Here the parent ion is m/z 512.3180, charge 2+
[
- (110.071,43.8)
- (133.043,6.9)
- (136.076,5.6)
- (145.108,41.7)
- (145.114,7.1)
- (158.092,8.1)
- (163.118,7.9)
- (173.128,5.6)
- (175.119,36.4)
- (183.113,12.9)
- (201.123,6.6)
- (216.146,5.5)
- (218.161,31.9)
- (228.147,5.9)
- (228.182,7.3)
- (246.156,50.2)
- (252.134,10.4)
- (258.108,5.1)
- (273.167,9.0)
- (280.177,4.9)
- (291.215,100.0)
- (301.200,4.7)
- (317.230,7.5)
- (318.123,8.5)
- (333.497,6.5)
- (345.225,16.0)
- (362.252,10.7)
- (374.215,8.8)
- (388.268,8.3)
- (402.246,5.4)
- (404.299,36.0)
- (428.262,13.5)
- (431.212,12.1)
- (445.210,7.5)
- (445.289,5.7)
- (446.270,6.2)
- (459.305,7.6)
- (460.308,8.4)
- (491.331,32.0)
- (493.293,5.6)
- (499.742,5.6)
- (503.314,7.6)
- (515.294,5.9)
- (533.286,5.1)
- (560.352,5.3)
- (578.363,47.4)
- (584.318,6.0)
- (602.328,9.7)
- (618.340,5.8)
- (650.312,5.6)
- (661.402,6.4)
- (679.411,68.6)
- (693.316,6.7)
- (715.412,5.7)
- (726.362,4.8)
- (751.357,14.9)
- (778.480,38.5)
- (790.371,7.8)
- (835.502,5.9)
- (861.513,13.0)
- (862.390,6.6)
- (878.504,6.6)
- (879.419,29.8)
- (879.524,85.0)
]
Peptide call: [+144.1021]-TVTSSLK[+144.1021] - very strong
Mods: an iTRAQ 4-plex tag on the N-terminus and an iTRAQ 4-plex tag on K7
Precursor error: -0.1 ppm
Intensity explained: 54%
Bonds covered: 6 of 6
Protein's organism: Mus musculus
Peak annotations: 145.11 -> cleaved tag | 173.13 -> internal VT-CO | 183.11 -> internal VT-H2O | 201.12 -> internal VT | 218.16 -> a1 | 246.16 -> b1 | 291.22 -> y1 | 317.23 -> a2 | 345.23 -> b2 | 404.30 -> y2 | 428.26 -> b3-H2O | 446.27 -> b3 | 491.33 -> y3 | 503.31 -> prec-H2O²⁺ | 515.29 -> b4-H2O | 560.35 -> y4-H2O | 578.36 -> y4 | 602.33 -> b5-H2O | 661.40 -> y5-H2O | 679.41 -> y5 | 715.41 -> b6-H2O | 778.48 -> y6

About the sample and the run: This sample is of Mus musculus origin. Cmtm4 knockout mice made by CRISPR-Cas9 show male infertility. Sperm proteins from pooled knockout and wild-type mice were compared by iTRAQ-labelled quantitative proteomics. The sample: material: sperm; itraq mix: Cmtm4 knockout and wild type. The proteins had been digested by trypsin. Instrument | Q Exactive.